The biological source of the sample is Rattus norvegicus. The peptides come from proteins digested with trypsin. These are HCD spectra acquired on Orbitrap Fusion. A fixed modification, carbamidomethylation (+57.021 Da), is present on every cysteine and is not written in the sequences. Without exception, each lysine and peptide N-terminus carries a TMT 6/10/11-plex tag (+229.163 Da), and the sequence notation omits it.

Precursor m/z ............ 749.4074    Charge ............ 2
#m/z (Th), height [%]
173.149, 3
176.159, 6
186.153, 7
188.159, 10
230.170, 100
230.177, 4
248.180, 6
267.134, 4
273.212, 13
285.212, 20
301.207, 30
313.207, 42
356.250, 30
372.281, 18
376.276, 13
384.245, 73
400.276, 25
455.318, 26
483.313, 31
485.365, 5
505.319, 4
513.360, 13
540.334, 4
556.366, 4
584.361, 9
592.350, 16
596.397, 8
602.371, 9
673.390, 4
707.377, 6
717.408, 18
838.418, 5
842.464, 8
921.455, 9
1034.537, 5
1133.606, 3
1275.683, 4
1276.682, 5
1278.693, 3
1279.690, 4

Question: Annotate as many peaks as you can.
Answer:
* 230.170 = cleaved tag
* 301.207 = b1
* 400.276 = b2
* 372.281 = a2
* 717.408 = precursor-CH4SO 2+
* 592.350 = y3
* 273.212 = a1
* 513.360 = b3
* 376.276 = y1
* 921.455 = y6-CH4SO
* 596.397 = b4-CH4SO
* 842.464 = b6-CH4SO
* 707.377 = y4
* 485.365 = a3
* 838.418 = y5
* 1034.537 = y7-CH4SO
* 505.319 = y2
* 1133.606 = y8-CH4SO

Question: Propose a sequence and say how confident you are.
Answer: AVLM(ox)MDSEK, fairly confident